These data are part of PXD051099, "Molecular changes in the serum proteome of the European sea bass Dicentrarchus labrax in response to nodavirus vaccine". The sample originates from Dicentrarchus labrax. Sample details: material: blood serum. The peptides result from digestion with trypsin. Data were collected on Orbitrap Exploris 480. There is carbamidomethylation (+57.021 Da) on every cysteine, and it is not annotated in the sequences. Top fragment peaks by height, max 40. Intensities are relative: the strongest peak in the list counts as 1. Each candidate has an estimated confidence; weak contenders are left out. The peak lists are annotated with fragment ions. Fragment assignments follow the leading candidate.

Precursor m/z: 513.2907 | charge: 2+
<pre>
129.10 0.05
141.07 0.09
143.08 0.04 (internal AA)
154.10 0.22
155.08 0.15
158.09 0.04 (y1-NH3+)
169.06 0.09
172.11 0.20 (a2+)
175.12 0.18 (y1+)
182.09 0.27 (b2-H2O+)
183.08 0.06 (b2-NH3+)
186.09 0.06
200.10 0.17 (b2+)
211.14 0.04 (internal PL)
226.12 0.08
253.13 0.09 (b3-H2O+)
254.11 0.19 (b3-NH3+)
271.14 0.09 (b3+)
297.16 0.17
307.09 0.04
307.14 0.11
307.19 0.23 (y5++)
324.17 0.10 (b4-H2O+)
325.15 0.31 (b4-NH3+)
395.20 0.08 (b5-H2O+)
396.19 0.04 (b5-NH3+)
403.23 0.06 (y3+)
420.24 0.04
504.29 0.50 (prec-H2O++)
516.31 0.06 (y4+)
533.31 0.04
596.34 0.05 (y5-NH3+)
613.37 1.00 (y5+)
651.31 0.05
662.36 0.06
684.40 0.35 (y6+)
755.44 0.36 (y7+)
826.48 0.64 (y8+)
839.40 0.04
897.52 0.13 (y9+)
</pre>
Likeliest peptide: QAAAAPLVER, 99%
Mass error: +0.3 ppm
Bond coverage: 8 of 9
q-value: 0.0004
Source protein: Apolipoprotein A-II (apoa2, A0A8P4KSP4)
Protein positions: 52-61
Species: Dicentrarchus labrax
Precursor neutral mass: 1024.567 Da
Cleavage: one end was not made by the enzyme
Order not shown by the fragments: V8-E9